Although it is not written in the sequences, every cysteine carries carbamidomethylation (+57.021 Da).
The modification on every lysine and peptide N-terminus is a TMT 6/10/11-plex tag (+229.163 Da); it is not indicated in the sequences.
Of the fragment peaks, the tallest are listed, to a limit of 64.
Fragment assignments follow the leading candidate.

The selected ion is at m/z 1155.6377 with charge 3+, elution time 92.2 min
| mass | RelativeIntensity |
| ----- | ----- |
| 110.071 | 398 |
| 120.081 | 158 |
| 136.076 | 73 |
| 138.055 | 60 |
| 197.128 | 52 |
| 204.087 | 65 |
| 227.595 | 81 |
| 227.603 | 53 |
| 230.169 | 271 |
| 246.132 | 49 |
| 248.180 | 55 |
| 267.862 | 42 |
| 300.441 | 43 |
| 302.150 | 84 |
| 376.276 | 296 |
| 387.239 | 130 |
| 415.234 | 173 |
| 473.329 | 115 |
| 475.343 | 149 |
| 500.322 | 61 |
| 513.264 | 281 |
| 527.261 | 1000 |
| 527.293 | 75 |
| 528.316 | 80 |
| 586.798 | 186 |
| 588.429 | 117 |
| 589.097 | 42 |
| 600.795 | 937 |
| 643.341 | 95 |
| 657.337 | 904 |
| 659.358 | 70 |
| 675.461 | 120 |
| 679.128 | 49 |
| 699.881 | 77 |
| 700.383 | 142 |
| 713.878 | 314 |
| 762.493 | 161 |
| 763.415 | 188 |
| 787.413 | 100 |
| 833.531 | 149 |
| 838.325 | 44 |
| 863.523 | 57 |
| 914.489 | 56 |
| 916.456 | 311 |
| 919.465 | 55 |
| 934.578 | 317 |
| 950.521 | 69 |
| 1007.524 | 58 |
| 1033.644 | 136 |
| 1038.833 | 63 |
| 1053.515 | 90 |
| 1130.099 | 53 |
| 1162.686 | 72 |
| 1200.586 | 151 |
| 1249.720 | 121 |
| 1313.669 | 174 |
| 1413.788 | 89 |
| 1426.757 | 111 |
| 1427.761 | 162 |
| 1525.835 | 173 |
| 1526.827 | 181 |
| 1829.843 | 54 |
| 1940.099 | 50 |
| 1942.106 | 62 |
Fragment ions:
m/z 527.261: b7++
m/z 600.795: b8++
m/z 657.337: b9++
m/z 110.071: imm(H)
m/z 934.578: y7+
m/z 713.878: b10++
m/z 916.456: b6+
m/z 376.276: y1+
m/z 230.169: whole tag
m/z 763.415: b11++
m/z 1526.827: b11+ 13C
m/z 1313.669: b9+
m/z 1525.835: b11+
m/z 415.234: internal PFGL
m/z 1427.761: b10+ 13C
m/z 762.493: y5+
m/z 120.081: imm(F)
m/z 1200.586: b8+
m/z 833.531: y6+
m/z 475.343: y2+
m/z 1033.644: y8+
m/z 1249.720: y10+
m/z 675.461: y4+
m/z 588.429: y3+
m/z 1426.757: b10+
m/z 787.413: b5+
m/z 1053.515: b7+
m/z 302.150: internal PFG
m/z 528.316: internal PFGLL
m/z 136.076: imm(Y)
m/z 1162.686: y9+
m/z 659.358: b4+
m/z 197.128: internal VP
m/z 1940.099: y16+
Peptide candidates:
1. VNSEQEHFLIVPFGLLYSEVTASSLVK (very strong)
Elemental formula: C155[13C]8H256N34[15N]2O46
Theoretical neutral mass: 3463.9009 Da
Matched intensity: 77%
Cleavages seen: 18 of 26
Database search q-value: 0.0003
Source protein: Alpha-adducin (Add1, Q9QYC0)
Observed mass: 3463.891 Da

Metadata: The sample was obtained from Mus musculus. Sample details: strain: C57BL/6N; sex: male and female mixed in TMT set. The digestion used trypsin. These are HCD spectra acquired on Orbitrap Exploris 240.